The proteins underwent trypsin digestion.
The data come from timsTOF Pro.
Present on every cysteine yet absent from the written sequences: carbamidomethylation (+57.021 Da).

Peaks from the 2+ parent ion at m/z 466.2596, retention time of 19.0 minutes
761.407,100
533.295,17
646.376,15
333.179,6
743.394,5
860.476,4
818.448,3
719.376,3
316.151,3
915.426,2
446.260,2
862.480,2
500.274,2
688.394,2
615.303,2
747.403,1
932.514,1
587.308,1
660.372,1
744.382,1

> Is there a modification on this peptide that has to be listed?
No, none.

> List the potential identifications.
AVDISLADK, secure

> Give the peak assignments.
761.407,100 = y7+
533.295,17 = y5+
646.376,15 = y6+
333.179,6 = y3+
743.394,5 = y7-H2O+
860.476,4 = y8+
818.448,3 = unknown
719.376,3 = unknown
316.151,3 = y3-NH3+
915.426,2 = unknown
446.260,2 = y4+
862.480,2 = unknown
500.274,2 = unknown
688.394,2 = unknown
615.303,2 = unknown
747.403,1 = unknown
932.514,1 = unknown
587.308,1 = unknown
660.372,1 = unknown
744.382,1 = y7-NH3+

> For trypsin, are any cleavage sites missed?
No site was missed.

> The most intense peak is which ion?
m/z 761.407, ion y7+, the last 7 residues (DISLADK), charge 1+.

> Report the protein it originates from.
60S ribosomal protein L28 (AM587_10017076, W2ICR5), residues 49 to 57.

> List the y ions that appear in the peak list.
y3, y4, y5, y6, y7 and y8.